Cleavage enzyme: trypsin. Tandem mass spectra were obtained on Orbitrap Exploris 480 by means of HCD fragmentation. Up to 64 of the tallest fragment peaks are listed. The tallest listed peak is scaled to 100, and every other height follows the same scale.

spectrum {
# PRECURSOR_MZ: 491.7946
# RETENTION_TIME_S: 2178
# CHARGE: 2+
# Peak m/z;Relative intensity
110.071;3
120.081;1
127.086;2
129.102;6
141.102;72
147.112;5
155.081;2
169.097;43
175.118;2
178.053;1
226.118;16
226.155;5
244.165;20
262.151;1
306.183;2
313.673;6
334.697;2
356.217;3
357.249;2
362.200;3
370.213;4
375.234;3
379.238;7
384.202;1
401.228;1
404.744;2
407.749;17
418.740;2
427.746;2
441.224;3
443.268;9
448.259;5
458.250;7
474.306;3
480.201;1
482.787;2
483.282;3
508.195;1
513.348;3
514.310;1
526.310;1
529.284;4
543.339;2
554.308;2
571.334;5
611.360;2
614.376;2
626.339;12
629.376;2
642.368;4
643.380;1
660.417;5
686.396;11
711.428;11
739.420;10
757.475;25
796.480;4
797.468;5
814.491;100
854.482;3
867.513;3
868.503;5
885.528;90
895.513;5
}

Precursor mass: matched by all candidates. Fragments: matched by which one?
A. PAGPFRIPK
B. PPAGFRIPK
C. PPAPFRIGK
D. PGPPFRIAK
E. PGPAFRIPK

Choice A, PAGPFRIPK.

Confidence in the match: almost certain, 99%
Peak annotations:
y7: 814.491
y8: 885.528
a2: 141.102
b2: 169.097
y6: 757.475
y2: 244.165
y7^2+: 407.749
b3: 226.118
b6: 626.339
a7: 711.428
b7: 739.420
y8^2+: 443.268
internal-GPFR: 458.250
y6^2+: 379.238
y1-H2O: 129.102
b6^2+: 313.673
y5: 660.417
y7-NH3: 797.468
y8-NH3: 868.503
y2-H2O: 226.155
y1: 147.112
b7^2+: 370.213
y4: 513.348
prec-NH3^2+: 483.282
internal-PFRIP: 611.360
internal-GP-CO: 127.086
prec-H2O^2+: 482.787
y3: 357.249
internal-GP: 155.081
b8^2+: 418.740
internal-PFRI: 514.310
internal-PFR: 401.228
immonium F: 120.081